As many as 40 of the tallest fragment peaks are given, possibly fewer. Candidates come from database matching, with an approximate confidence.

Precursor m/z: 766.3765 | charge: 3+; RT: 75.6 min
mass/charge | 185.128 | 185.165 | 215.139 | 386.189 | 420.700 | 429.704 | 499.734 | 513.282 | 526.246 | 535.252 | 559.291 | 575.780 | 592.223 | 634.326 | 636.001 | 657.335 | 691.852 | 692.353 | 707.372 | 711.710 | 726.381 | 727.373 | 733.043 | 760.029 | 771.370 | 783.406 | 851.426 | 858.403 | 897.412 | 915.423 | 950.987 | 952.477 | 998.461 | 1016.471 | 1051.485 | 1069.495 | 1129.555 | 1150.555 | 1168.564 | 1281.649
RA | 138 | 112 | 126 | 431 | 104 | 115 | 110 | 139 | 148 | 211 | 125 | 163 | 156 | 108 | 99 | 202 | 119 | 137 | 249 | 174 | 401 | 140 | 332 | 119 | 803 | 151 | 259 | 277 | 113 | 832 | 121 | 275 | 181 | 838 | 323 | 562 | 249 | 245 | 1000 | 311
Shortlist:
1. VIYHPNEDTVITGSPDM(+15.99)NIR(+10.01), 0.90
Molecular formula: C92[13C]6H155N23[15N]4O34S | Cleavages seen: 9 of 19 | From protein: Pre-mRNA-processing factor 19 (Prp19, Q7KLW9) | Stretches of unproven order: V1-H4, P5-T9, P15-D16, M17-I19
Annotated peaks:
185.128: y1
559.291: y4
771.370: y6
386.189: y6^2
858.403: y7
429.704: y7^2
915.423: y8
1016.471: y9
1129.555: y10
513.282: b4
1069.495: b9
535.252: b9^2
1168.564: b10
1281.649: b11
691.852: b12^2
707.372: y6-CH4SO
420.700: y7-H2O^2
851.426: y8-CH4SO
897.412: y8-H2O
952.477: y9-CH4SO
998.461: y9-H2O
499.734: y9-H2O^2
1051.485: b9-H2O
526.246: b9-H2O^2
1150.555: b10-H2O
575.780: b10-H2O^2
185.165: a2
215.139: internal-IT
692.353: b12^2 isotope

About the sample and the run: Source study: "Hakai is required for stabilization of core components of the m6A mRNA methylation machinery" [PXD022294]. Source organism: Drosophila melanogaster. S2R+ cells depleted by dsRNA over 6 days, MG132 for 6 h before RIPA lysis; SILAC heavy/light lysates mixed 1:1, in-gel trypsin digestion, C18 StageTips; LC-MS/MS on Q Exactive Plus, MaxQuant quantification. Recorded for this sample: strain: S2R+; material: cells; silac mix: Hakai knockdown (heavy) vs lacZ control knockdown (light), forward. Protein cleavage by trypsin. The instrument was Q Exactive Plus, and the fragmentation method was HCD.